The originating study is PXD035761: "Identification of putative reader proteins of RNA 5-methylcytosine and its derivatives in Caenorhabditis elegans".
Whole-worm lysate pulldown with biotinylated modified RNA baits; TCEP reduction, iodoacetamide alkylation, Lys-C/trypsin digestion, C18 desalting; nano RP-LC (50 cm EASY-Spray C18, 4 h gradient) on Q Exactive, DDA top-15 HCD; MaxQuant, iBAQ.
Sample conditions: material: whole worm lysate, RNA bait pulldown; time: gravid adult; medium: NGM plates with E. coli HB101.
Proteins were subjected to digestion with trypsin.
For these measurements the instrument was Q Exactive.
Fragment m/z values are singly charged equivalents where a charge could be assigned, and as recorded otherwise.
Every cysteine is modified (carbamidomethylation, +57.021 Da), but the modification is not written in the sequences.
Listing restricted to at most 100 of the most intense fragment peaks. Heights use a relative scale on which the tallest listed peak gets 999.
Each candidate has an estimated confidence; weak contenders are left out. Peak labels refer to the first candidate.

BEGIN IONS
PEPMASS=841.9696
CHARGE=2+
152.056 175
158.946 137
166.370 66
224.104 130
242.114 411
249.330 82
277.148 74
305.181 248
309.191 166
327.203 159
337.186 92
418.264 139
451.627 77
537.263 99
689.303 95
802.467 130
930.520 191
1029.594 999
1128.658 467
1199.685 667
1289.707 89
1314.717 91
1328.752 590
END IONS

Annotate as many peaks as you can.
| m/z | ion |
|---|---|
| 305.18 | y3 +SAK |
| 418.26 | y4 +I |
| 802.47 | y8 |
| 930.52 | y9 +Q |
| 1029.59 | y10 +V |
| 1128.66 | y11 +V |
| 1199.69 | y12 +A |
| 1328.75 | y13 +E |
| 242.11 | b3 +GPS |
| 224.10 | b3-H2O |
| 337.19 | b4-H2O |
| 537.26 | b6-H2O |
| 327.20 | internal-VVQ |

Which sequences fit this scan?
GPSIEAVVQAEALISAK [confident, 99%]

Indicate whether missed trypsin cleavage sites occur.
None were missed.

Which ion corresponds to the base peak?
The ion y10 accounts for m/z 1029.594: the last 10 residues (VQAEALISAK), charge 1+.

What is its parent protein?
K Homology domain-containing protein (imph-1, K8FE02), residues 464 to 480.

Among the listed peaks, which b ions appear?
b3.